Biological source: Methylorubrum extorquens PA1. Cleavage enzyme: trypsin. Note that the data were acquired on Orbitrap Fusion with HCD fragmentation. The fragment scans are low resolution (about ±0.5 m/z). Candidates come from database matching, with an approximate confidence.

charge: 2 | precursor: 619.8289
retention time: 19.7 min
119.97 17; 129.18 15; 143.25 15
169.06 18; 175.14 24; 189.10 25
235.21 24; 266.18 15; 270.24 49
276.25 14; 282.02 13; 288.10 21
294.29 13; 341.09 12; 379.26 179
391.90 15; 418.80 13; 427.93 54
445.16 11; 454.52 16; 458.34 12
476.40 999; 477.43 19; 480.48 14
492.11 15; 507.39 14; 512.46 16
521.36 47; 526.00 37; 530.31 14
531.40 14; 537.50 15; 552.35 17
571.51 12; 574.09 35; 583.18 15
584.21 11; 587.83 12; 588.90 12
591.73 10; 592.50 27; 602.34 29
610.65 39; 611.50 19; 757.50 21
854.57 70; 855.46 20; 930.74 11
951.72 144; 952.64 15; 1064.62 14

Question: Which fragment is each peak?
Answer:
y_1+	175.14
y_5+	521.36
y_7+	757.50
y_7++	379.26
y_8+	854.57
y_8++	427.93
y_9+	951.72
y_9++	476.40
y_10++	526.00
b_2+	189.10
b_3+	288.10
b_3-H2O+	270.24
y_8+ isotope	855.46
y_9+ isotope	952.64

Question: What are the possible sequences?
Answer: TSVPPHVSTGTR
Confidence: near certain

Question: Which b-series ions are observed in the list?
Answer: b2 and b3.

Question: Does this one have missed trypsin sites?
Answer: None.

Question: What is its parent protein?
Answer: Elongation factor P (efp, B7KT38), residues 161 to 172.